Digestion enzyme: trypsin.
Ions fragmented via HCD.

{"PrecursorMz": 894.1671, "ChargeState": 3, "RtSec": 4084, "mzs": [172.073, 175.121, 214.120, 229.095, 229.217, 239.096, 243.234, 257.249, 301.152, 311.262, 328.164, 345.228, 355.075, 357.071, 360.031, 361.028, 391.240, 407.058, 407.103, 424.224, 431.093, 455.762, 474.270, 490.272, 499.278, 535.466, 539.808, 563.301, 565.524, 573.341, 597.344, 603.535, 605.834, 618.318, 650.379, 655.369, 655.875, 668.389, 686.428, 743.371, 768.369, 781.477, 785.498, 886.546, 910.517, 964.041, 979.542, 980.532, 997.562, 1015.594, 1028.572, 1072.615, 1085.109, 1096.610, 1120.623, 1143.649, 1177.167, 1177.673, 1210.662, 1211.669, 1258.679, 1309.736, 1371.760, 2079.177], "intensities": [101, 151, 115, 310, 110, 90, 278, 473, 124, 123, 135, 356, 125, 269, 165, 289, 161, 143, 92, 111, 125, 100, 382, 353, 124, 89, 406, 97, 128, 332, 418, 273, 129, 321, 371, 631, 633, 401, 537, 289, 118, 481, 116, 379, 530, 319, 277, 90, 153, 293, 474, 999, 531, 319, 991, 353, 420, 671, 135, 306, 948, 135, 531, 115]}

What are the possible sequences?
RNGGVIALESVNVIDAGETVLVEGLR [confident, 99%]

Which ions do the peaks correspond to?
* 175.12 = y1
* 345.23 = y3
* 474.27 = y4
* 573.34 = y5
* 686.43 = y6
* 785.50 = y7
* 886.55 = y8
* 1015.59 = y9
* 1072.62 = y10
* 1143.65 = y11
* 1258.68 = y12
* 1371.76 = y13
* 1177.17 = y23²⁺
* 597.34 = b6
* 668.39 = b7
* 781.48 = b8
* 391.24 = b8²⁺
* 910.52 = b9
* 455.76 = b9²⁺
* 997.56 = b10
* 499.28 = b10²⁺
* 1096.61 = b11
* 1210.66 = b12
* 605.83 = b12²⁺
* 1309.74 = b13
* 655.37 = b13²⁺
* 650.38 = b7-H2O
* 979.54 = b10-H2O
* 980.53 = b10-NH3
* 490.27 = b10-H2O²⁺
* 539.81 = b11-H2O²⁺
* 172.07 = NG internal
* 214.12 = VN internal
* 229.10 = NGG internal
* 301.15 = SVN internal
* 328.16 = NGGV internal
* 655.88 = b13²⁺+i
* 1177.67 = y23²⁺+i

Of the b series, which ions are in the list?
b6, b7, b8, b9, b10, b11, b12 and b13.